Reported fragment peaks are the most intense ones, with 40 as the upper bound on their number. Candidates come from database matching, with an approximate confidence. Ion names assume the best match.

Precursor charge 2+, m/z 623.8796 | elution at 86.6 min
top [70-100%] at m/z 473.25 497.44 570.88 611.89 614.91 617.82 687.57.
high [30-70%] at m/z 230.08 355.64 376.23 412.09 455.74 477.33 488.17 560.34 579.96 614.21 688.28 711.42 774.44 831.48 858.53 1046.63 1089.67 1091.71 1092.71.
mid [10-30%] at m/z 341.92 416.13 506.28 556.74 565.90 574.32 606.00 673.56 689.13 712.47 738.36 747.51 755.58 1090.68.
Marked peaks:
376.23,y1
560.34,y3
673.56,y4
774.44,y5
831.48,y6
416.13,b1
574.32,b3
473.25,b2 or y2
614.91,precursor-18^2
Candidate: (tmt)-WGTISPK(tmt) (prob. 0.99)
Chemical formula: C53[13C]8H97N11[15N]2O14
Intensity explained: 27%
Bond coverage: 5 of 6
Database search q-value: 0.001
Taxon: Homo sapiens
Order not fixed by the main ion series: S5-P6

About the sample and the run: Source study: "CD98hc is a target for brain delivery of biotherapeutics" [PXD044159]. The sample was taken from Homo sapiens. The proteins underwent trypsin digestion. Acquisition details: instrument Orbitrap Fusion, fragmentation CID. Low-resolution MS/MS; allow 0.5 m/z on fragment masses.